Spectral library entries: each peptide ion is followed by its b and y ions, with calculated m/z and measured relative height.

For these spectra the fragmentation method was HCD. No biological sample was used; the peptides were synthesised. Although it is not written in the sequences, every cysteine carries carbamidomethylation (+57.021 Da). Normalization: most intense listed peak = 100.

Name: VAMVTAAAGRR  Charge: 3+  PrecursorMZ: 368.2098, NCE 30
<peaks>
171.113:22 <b2>
175.119:21 <y1>
265.662:4 <y5++>
301.180:12 <y6++>
302.153:6 <b3>
351.704:51 <y7++>
388.242:4 <y3>
401.238:55 <y8++>
459.279:8 <y4>
466.758:89 <y9++>
502.269:100 <b5>
530.316:10 <y5>
601.353:11 <y6>
702.401:18 <y7>
801.469:5 <y8>
</peaks>

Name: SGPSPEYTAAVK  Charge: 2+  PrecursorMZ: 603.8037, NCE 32
<peaks>
145.061:4 <b2>
147.113:7 <y1>
242.114:12 <b3>
246.181:4 <y2>
317.218:4 <y3>
329.146:8 <b4>
388.255:5 <y4>
439.735:57 <y8++>
483.251:7 <y9++>
489.303:7 <y5>
531.777:17 <y10++>
560.288:3 <y11++>
652.366:15 <y6>
781.409:10 <y7>
878.462:100 <y8>
965.494:23 <y9>
1062.547:4 <y10>
</peaks>

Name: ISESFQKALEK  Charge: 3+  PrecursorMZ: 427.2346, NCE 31
<peaks>
147.113:46 <y1>
201.123:14 <b2>
276.155:12 <y2>
358.719:3 <y6++>
389.239:11 <y3>
432.253:13 <y7++>
460.277:20 <y4>
475.769:51 <y8++>
540.290:17 <y9++>
583.806:100 <y10++>
588.372:21 <y5>
716.430:18 <y6>
863.499:13 <y7>
891.457:5 <b8>
950.531:30 <y8>
</peaks>

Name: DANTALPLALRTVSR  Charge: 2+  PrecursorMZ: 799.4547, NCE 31
<peaks>
175.119:13 <y1>
301.114:2 <b3>
402.162:5 <b4>
462.267:5 <y4>
473.199:13 <b5>
506.817:10 <y9++>
563.359:5 <y10++>
586.283:6 <b6>
649.401:4 <y12++>
706.423:4 <y13++>
741.941:100 <y14++>
1012.626:15 <y9>
1125.710:2 <y10>
1136.642:1 <b11>
1423.790:5 <b14>
</peaks>

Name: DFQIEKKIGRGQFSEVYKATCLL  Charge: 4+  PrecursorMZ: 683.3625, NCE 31
<peaks>
132.102:100 <y1>
245.186:31 <y2>
263.103:19 <b2>
391.161:28 <b3>
405.217:6 <y3>
504.245:7 <b4>
705.396:10 <y6>
742.395:15 <b19+++>
743.068:18 <y19+++>
774.420:19 <b13++>
776.078:9 <b20+++>
817.936:13 <b14++>
823.449:11 <y21+++>
829.421:18 <b21+++>
868.460:30 <y7>
882.457:55 <b15++>
931.992:43 <b16++>
1013.523:34 <b17++>
</peaks>

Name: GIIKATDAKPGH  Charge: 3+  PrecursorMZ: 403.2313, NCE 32
<peaks>
155.579:2 <y3++>
156.077:62 <y1>
171.113:9 <b2>
213.098:23 <y2>
219.627:2 <y4++>
255.145:11 <y5++>
284.197:2 <b3>
310.151:100 <y3>
312.659:2 <y6++>
363.182:4 <y7++>
398.701:4 <y8++>
438.246:8 <y4>
462.749:22 <y9++>
483.329:6 <b5>
509.283:11 <y5>
519.291:4 <y10++>
584.377:2 <b6>
624.310:8 <y6>
699.404:6 <b7>
725.358:11 <y7>
770.441:1 <b8>
796.395:20 <y8>
924.490:1 <y9>
</peaks>